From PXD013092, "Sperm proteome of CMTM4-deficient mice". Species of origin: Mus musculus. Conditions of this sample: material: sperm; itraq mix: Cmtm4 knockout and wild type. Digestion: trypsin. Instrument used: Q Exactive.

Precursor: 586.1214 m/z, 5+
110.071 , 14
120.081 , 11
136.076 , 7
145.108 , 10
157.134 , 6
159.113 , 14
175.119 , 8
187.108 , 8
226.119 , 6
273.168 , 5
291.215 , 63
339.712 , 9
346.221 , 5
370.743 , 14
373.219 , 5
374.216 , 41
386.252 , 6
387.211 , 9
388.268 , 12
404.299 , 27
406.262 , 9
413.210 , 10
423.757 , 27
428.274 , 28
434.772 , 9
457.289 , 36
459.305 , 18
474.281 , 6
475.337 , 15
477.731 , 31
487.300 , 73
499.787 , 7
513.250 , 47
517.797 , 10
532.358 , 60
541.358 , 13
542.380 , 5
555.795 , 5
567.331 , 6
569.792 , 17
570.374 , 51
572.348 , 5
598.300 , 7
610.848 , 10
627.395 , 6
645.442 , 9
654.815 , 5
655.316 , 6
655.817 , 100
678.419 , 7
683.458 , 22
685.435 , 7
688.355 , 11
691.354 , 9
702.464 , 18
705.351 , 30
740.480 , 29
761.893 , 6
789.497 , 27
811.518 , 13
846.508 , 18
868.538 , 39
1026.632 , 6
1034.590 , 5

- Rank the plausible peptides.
  [+144.1021]-GANPGFHEAIGDVLALSVSTPAHLHK[+144.1021], probability 99%

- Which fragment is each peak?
  110.071,imm H
120.081,imm F
145.108,tag ion
159.113,internal-SV-CO
187.108,internal-SV
273.168,b2
291.215,y1
339.712,y4++
387.211,b3
413.210,b7++
423.757,y6++
428.274,y2
474.281,y7++
477.731,b8++
513.250,b9++
517.797,y8++
541.358,y3
567.331,y9++
569.792,b10++
598.300,b11++
610.848,y10++
655.817,b12++
678.419,y4
688.355,b6
705.351,b13++
761.893,b14++
846.508,y6
1034.590,y8

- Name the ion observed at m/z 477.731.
  m/z 477.731 is identified as b8++, representing the first 8 residues (GANPGFHE), charge 2+.

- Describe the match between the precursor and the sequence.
  Error +0.1 ppm vs. calculated m/z 586.1214.

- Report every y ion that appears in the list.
  y1, y2, y3, y4, y6, y7, y8, y9 and y10.

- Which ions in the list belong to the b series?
  b2, b3, b6, b7, b8, b9, b10, b11, b12, b13 and b14.